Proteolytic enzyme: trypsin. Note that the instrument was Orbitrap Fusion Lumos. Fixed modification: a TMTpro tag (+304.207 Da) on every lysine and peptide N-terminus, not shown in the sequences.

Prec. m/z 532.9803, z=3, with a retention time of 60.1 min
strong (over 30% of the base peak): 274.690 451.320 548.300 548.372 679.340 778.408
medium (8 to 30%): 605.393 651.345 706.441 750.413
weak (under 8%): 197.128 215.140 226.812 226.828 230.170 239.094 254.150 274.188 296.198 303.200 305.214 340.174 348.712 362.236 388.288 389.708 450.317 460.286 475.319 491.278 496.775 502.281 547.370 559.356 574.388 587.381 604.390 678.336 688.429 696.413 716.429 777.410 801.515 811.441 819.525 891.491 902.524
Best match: GEGMVLTGPK (99%)
Precursor mass error: -0.7 ppm | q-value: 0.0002 | Residues whose order the peaks leave open: none
Matched peaks:
197.128 → int. LT-H2O
215.140 → int. LT
274.690 → y2^2
303.200 → y3^2
305.214 → intact tag
362.236 → b1
451.320 → y1
491.278 → b2
548.300 → b3
548.372 → y2
587.381 → y3-H2O
605.393 → y3
651.345 → a4
679.340 → b4
688.429 → y4-H2O
706.441 → y4
750.413 → a5
778.408 → b5
801.515 → y5-H2O
819.525 → y5
891.491 → b6